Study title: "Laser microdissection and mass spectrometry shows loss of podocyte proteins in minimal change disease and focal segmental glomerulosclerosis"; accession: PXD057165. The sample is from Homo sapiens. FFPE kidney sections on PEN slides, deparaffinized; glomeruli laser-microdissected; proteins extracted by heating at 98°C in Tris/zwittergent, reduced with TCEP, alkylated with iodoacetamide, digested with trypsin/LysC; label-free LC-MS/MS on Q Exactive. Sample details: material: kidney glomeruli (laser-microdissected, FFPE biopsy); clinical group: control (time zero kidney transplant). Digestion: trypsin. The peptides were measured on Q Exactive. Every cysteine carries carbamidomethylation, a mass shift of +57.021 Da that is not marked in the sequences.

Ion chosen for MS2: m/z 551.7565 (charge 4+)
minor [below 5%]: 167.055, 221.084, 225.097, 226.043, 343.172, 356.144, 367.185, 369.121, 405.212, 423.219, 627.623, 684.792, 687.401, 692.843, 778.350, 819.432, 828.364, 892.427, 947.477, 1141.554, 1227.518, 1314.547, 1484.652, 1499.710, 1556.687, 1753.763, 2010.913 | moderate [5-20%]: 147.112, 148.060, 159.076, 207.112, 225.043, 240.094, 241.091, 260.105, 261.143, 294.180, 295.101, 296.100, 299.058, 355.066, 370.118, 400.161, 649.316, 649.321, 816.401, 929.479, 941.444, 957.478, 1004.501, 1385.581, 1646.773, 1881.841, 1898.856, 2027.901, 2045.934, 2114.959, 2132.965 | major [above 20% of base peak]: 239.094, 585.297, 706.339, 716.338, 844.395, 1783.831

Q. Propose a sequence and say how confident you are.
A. ASFN(deam)HFDKDHGGALGPEEFK
How sure: good

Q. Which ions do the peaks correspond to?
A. y1 = 147.112 | b2 = 159.076 | y2 = 294.180 | int(PEE) = 356.144 | int(FN(deam)H) = 400.161 | y3-H2O = 405.212 | y3 = 423.219 | y5 = 649.321 | y13²⁺ = 692.843 | y6 = 706.339 | b15²⁺ = 778.350 | y7 = 819.432 | y16²⁺ = 892.427 | y9-H2O = 929.479 | y9 = 947.477 | y10 = 1004.501 | y11 = 1141.554 | b12 = 1314.547 | b13 = 1385.581 | y14 = 1499.710 | y15 = 1646.773 | y16 = 1783.831 | y17-NH3 = 1881.841 | y17 = 1898.856 | y18-H2O = 2027.901 | y18 = 2045.934 | y19-H2O = 2114.959 | y19 = 2132.965

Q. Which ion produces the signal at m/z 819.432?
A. The peak at m/z 819.432 comes from y7, that is, the last 7 residues (LGPEEFK), charge 1+.

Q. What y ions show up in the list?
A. y1, y2, y3, y5, y6, y7, y9, y10, y11, y13, y14, y15, y16, y17, y18 and y19.